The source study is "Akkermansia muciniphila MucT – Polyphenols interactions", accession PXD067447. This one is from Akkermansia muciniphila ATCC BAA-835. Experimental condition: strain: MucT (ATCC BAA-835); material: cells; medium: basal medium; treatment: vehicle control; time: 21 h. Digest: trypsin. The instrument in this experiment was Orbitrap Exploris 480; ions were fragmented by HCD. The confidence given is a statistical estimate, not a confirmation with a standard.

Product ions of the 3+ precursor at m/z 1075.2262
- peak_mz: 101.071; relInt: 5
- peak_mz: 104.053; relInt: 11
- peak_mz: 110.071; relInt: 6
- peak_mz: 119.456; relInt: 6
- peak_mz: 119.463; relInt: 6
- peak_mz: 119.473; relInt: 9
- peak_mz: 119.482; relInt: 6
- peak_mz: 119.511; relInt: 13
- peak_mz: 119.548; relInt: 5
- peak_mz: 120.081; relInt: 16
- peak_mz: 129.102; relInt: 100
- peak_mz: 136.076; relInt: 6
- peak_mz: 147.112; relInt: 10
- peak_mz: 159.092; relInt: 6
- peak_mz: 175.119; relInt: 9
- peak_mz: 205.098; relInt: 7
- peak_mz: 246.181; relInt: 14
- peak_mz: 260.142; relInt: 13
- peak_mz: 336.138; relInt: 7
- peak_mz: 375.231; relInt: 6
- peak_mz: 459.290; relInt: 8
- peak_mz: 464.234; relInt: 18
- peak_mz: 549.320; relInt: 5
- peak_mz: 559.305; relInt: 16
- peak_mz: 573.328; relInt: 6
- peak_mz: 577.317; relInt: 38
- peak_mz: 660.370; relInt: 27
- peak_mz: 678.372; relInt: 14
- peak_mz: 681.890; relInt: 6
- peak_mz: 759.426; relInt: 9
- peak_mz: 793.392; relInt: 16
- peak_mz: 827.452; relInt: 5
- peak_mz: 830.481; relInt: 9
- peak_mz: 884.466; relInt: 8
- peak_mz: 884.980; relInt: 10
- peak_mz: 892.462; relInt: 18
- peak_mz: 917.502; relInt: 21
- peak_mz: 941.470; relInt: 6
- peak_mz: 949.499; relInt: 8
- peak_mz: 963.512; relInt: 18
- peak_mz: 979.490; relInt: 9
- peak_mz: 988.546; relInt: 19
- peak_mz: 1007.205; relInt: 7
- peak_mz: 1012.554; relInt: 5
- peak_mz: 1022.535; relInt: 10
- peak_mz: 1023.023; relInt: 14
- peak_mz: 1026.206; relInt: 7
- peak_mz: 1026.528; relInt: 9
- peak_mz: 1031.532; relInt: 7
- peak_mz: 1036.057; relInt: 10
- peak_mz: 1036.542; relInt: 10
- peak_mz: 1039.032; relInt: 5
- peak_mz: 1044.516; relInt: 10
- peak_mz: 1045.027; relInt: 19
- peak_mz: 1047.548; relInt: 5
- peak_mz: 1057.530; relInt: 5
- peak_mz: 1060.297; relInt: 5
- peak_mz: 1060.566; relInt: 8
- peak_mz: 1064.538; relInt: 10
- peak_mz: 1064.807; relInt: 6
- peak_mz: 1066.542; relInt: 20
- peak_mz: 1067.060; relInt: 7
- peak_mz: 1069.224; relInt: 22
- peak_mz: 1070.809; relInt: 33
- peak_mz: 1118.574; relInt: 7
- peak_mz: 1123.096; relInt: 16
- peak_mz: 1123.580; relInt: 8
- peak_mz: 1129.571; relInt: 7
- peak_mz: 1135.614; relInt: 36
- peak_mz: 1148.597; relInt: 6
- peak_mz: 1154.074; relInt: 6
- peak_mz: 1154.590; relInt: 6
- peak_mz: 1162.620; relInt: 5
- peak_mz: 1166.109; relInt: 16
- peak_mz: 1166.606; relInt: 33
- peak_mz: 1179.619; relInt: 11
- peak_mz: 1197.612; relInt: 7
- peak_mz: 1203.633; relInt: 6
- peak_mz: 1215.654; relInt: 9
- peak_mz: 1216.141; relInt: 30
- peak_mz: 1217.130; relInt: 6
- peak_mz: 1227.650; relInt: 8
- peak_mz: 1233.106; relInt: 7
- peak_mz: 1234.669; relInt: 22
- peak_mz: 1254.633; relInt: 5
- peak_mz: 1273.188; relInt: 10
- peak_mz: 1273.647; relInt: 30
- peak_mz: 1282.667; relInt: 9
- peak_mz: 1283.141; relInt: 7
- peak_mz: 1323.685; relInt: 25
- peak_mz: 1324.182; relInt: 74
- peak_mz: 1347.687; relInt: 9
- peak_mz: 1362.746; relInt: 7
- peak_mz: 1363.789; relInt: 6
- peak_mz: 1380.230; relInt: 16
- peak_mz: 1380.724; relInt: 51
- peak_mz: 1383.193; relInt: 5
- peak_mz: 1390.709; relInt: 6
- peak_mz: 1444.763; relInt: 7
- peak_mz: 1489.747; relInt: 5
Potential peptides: {"FGMKLTDVSSIFEN[+0.9840]SGFKVFASAVSNGGVVK": "85%"}
Precursor error: +9.2 ppm
Backbone bonds with an ion: 25 of 30
Protein match: Aspartate--tRNA(Asp/Asn) ligase (aspS, B2UKU7)
Residues: 298-328
Taxon: Akkermansia muciniphila
Order not fixed by the main ion series: F1-G2, S15-F17, G27-V29
Ion assignments:
imm(M) 104.053
imm(F) 120.081
y1-H2O 129.102
y1 147.112
b2 205.098
y2 246.181
int MK 260.142
b3 336.138
y5 459.290
b4 464.234
a5 549.320
b5-H2O 559.305
y6 573.328
b5 577.317
y7 660.370
b6 678.372
y14 2+ 681.890
y8 759.426
b7 793.392
y17 2+ 827.452
y9 830.481
y18 2+ 884.980
b8 892.462
y10 917.502
y19 2+ 949.499
y28 3+ 963.512
b9 979.490
y11 988.546
y20 2+ 1023.023
b19 2+ 1045.027
b10 1066.542
precursor-H2O 3+ 1069.224
b20 2+ 1118.574
y22 2+ 1123.096
y12 1135.614
b21 2+ 1154.074
y23 2+ 1166.606
b11 1179.619
b22 2+ 1197.612
y24 2+ 1216.141
b23 2+ 1233.106
y13 1234.669
y25 2+ 1273.647
y26 2+ 1324.182
y27 2+ 1380.724
b26 2+ 1383.193
y28 2+ 1444.763
b29 2+ 1489.747